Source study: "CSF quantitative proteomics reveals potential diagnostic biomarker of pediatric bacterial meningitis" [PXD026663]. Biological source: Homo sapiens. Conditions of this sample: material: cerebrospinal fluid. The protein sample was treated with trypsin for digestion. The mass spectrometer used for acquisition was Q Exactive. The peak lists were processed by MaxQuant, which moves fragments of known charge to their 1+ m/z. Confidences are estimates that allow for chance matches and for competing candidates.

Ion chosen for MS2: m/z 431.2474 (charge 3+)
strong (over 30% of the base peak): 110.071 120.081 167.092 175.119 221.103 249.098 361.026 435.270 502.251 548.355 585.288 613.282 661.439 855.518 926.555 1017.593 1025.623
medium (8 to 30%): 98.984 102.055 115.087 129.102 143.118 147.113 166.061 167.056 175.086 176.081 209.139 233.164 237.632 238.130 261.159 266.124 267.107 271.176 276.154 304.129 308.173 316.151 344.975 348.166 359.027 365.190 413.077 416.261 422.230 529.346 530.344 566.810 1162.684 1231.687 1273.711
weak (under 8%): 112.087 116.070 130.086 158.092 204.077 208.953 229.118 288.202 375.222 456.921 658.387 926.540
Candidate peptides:
- EHVAH[Carbamidomethyl]LLFLR (prob. 0.90)
Mods: carbamidomethylation on H5; Theoretical neutral mass: 1290.7197 Da; Explained intensity: 58%; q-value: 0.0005; Neutral mass: 1290.720 Da; Residues the ladder does not order: none
Identified fragments: 613.28 [b5-H2O] | 249.10 [b2-H2O] | 110.07 [H immonium] | 661.44 [y5] | 855.52 [y6] | 548.36 [y4] | 175.12 [y1] | 502.25 [int HVAH[Carbamidomethyl]] | 120.08 [F immonium] | 1025.62 [y8] | 435.27 [y3] | 926.56 [y7] | 1162.68 [y9] | 266.12 [int AH[Carbamidomethyl]] | 365.19 [int VAH[Carbamidomethyl]] | 267.11 [b2] | 271.18 [y2-NH3] | 238.13 [int AH[Carbamidomethyl]-CO] | 316.15 [b5²⁺] | 102.06 [a1] | 233.16 [int LF-CO] | 308.17 [int H[Carbamidomethyl]L] | 348.17 [b3-H2O] | 261.16 [int LF] | 530.34 [y4-H2O] | 112.09 [R-NH3 immonium] | 158.09 [y1-NH3] | 288.20 [y2]